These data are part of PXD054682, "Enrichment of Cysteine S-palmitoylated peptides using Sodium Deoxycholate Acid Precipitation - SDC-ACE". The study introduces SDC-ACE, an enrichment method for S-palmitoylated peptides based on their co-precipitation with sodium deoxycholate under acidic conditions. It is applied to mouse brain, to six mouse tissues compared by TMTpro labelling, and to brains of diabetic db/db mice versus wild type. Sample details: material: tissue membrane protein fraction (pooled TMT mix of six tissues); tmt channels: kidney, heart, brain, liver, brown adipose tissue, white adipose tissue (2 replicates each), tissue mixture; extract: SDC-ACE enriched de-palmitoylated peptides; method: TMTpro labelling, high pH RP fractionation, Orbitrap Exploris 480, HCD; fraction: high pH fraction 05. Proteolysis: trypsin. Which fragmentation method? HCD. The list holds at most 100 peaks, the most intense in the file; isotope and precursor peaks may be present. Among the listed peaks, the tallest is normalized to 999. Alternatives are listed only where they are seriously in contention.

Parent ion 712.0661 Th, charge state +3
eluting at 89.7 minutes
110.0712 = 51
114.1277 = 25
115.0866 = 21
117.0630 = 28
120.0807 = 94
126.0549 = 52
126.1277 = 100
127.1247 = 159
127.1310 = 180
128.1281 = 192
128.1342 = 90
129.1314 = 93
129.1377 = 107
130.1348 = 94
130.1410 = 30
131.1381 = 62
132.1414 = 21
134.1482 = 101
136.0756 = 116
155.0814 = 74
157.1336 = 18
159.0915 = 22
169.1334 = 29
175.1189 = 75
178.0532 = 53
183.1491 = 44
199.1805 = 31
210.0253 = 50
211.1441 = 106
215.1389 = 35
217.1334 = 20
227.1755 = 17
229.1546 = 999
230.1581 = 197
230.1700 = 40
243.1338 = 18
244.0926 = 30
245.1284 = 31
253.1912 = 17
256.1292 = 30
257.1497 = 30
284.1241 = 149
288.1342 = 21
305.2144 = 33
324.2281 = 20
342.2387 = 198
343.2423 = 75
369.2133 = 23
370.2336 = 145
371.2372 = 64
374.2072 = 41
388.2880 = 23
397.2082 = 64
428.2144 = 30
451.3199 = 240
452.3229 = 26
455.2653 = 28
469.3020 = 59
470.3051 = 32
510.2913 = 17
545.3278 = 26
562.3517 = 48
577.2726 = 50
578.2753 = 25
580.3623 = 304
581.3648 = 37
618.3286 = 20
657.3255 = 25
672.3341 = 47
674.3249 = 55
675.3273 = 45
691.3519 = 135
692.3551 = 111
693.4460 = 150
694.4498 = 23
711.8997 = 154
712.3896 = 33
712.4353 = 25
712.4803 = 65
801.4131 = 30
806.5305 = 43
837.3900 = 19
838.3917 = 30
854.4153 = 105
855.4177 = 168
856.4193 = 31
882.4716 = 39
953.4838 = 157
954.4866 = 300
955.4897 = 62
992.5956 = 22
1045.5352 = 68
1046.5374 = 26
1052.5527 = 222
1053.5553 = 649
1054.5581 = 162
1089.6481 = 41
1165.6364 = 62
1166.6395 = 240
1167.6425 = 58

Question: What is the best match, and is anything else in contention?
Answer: LAQDPFPLYPGELLEK[TMTpro]
Assignment confidence: secure, 99%

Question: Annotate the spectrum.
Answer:
mz,ion
120.0807,imm. F
126.1277,reporter
127.1247,reporter
127.1310,reporter
128.1281,reporter
128.1342,reporter
129.1314,reporter
129.1377,reporter
130.1348,reporter
130.1410,reporter
131.1381,reporter
132.1414,reporter
134.1482,reporter
136.0756,imm. Y
157.1336,a2
284.1241,PGE internal
305.2144,tag ion
374.2072,PLY internal
397.2082,PGEL internal
428.2144,b4
451.3199,y1
452.3229,y1 M+1
455.2653,PFPL internal
510.2913,PGELL internal
545.3278,y7^2+
562.3517,y2-18
580.3623,y2
581.3648,y2 M+1
618.3286,PFPLY internal
657.3255,PLYPGE internal
672.3341,b6
693.4460,y3
694.4498,y3 M+1
806.5305,y4
882.4716,b8
992.5956,y6
1045.5352,b9
1046.5374,b9 M+1
1089.6481,y7

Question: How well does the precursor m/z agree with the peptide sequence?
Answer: We calculate m/z 712.0634, so the error is +3.8 ppm.

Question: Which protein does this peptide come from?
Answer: Major vault protein (Mvp, Q9EQK5, Mus musculus), residues 92 to 107.